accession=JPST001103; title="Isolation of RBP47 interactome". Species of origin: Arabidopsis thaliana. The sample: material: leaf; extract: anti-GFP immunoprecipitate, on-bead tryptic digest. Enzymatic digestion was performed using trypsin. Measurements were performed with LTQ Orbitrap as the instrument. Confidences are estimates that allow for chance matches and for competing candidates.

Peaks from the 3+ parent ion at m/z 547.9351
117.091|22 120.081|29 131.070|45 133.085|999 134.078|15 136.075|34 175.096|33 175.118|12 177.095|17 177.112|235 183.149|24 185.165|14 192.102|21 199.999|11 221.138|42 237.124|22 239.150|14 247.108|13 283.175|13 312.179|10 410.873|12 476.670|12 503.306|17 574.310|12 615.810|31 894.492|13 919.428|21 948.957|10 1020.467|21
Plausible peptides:
1. YTFPLTTEDYVHR (prob. 90%)
Modifications: none
Chemical formula: C76H108N18O23
Calculated mass: 1640.7835 Da
Error: -0.0 ppm
Explained intensity: 12%
Bond coverage: 6 of 12
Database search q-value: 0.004
Neutral mass: 1640.783 Da
Peptide ends: one end was not made by the enzyme
Order not shown by the fragments: Y1-F3, P4-L5, T7-D9, Y10-V11
Labelled peaks:
120.081 → immonium F
136.075 → immonium Y
175.118 → y1
237.124 → a2
247.108 → b2-H2O
312.179 → y2
410.873 → y10+++
574.310 → y4
615.810 → y10++
919.428 → y7
1020.467 → y8